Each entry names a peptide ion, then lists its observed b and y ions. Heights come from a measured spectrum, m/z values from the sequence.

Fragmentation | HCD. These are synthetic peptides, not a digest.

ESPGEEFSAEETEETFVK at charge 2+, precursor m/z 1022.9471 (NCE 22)
914.910 | 100.0 (y16²⁺)
1269.584 | 10.0 (y11)
1416.653 | 8.0 (y12)
1111.515 | 5.0 (y9)
1182.552 | 5.0 (y10)
1545.696 | 4.0 (y13)
853.430 | 3.0 (y7)
958.426 | 3.0 (y17²⁺)
982.473 | 3.0 (y8)
147.113 | 2.0 (y1)
500.199 | 2.0 (b5)
629.241 | 2.0 (b6)
776.310 | 2.0 (b7)
623.340 | 1.0 (y5)
752.383 | 1.0 (y6)
863.342 | 1.0 (b8)
934.379 | 1.0 (b9)
1192.464 | 1.0 (b11)

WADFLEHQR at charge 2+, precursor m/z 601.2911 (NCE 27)
944.458 | 100.0 (y7)
569.279 | 44.4 (y4)
1015.496 | 41.7 (y8)
472.733 | 38.9 (y7²⁺)
682.363 | 38.9 (y5)
829.432 | 38.9 (y6)
508.251 | 36.1 (y8²⁺)
440.236 | 30.6 (y3)
258.124 | 25.0 (b2)
373.151 | 25.0 (b3)
303.178 | 16.7 (y2)
415.219 | 13.9 (y6²⁺)
175.119 | 11.1 (y1)
520.219 | 5.6 (b4)
633.303 | 5.6 (b5)
899.405 | 5.6 (b7)
762.346 | 2.8 (b6)
1027.463 | 2.8 (b8)

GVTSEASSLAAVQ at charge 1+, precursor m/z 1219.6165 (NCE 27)
974.479 | 100.0 (b11)
903.442 | 77.0 (b10)
1073.547 | 58.0 (b12)
832.405 | 38.0 (b9)
545.257 | 26.0 (b6)
632.289 | 22.0 (b7)
875.447 | 19.0 (y9)
719.321 | 18.0 (b8)
588.335 | 10.0 (y6)
246.145 | 8.0 (y2)
474.219 | 8.0 (b5)
675.367 | 8.0 (y7)
317.182 | 5.0 (y3)
388.219 | 5.0 (y4)
746.404 | 5.0 (y8)
147.076 | 4.0 (y1)
258.145 | 2.0 (b3)
345.177 | 2.0 (b4)
1063.527 | 1.0 (y11)

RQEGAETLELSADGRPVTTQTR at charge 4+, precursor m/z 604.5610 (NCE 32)
644.834 | 100.0 (y12²⁺)
701.376 | 73.0 (y13²⁺)
765.897 | 56.0 (y14²⁺)
508.286 | 47.0 (y9²⁺)
772.358 | 39.0 (b7)
601.318 | 37.0 (y11²⁺)
1014.485 | 30.0 (b9)
671.311 | 21.0 (b6)
565.799 | 20.0 (y10²⁺)
885.442 | 16.0 (b8)
542.268 | 12.0 (b5)
802.442 | 11.0 (y7)
175.119 | 9.0 (y1)
386.683 | 9.0 (b7²⁺)
822.439 | 8.0 (y15²⁺)
507.746 | 6.0 (b9²⁺)
606.321 | 4.0 (y5)
443.225 | 3.0 (b8²⁺)
471.231 | 3.0 (b4)
807.398 | 3.0 (b15²⁺)
336.159 | 2.0 (b6²⁺)
401.725 | 2.0 (y7²⁺)
607.804 | 2.0 (b11²⁺)
872.963 | 2.0 (y16²⁺)

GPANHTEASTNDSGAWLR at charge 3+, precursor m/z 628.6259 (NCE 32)
602.341 | 100.0 (y5)
689.373 | 99.0 (y6)
804.400 | 69.0 (y7)
474.282 | 43.0 (y3)
918.443 | 40.0 (y8)
778.348 | 32.0 (b8)
175.119 | 28.0 (y1)
545.319 | 27.0 (y4)
288.203 | 19.0 (y2)
865.380 | 19.0 (b9)
707.311 | 16.0 (b7)
477.220 | 13.0 (b5)
155.081 | 11.0 (b2)
966.428 | 9.0 (b10)
389.678 | 8.0 (b8²⁺)
1019.490 | 7.0 (y9)
578.268 | 6.0 (b6)
598.252 | 6.0 (b12²⁺)
340.162 | 5.0 (b4)
433.194 | 5.0 (b9²⁺)
226.119 | 4.0 (b3)
239.114 | 4.0 (b5²⁺)
354.159 | 4.0 (b7²⁺)
1106.522 | 3.0 (y10)
345.190 | 2.0 (y6²⁺)
483.717 | 2.0 (b10²⁺)
540.739 | 2.0 (b11²⁺)
1080.470 | 2.0 (b11)
1177.560 | 2.0 (y11)
1195.497 | 2.0 (b12)
510.249 | 1.0 (y9²⁺)
670.279 | 1.0 (b14²⁺)
829.880 | 1.0 (y15²⁺)

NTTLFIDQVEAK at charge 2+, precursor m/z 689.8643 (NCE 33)
216.098 | 100.0 (b2)
949.499 | 100.0 (y8)
802.430 | 66.0 (y7)
689.346 | 62.0 (y6)
218.150 | 55.0 (y2)
147.113 | 53.0 (y1)
1062.583 | 41.0 (y9)
1163.631 | 35.0 (y10)
347.193 | 27.0 (y3)
574.320 | 23.0 (y5)
446.261 | 21.0 (y4)
317.146 | 13.0 (b3)
430.230 | 7.0 (b4)
577.298 | 7.0 (b5)

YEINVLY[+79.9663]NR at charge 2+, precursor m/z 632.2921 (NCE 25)
645.276 | 100.0 (y4)
293.113 | 93.0 (b2)
858.387 | 79.0 (y6)
971.471 | 64.0 (y7)
744.344 | 40.0 (y5)
532.192 | 35.0 (y3)
486.239 | 21.0 (y7²⁺)
619.309 | 17.0 (b5)
406.197 | 16.0 (b3)
520.240 | 13.0 (b4)
289.162 | 7.0 (y2)
175.119 | 5.0 (y1)
1100.514 | 5.0 (y8)
732.393 | 4.0 (b6)
429.697 | 1.0 (y6²⁺)
550.760 | 1.0 (y8²⁺)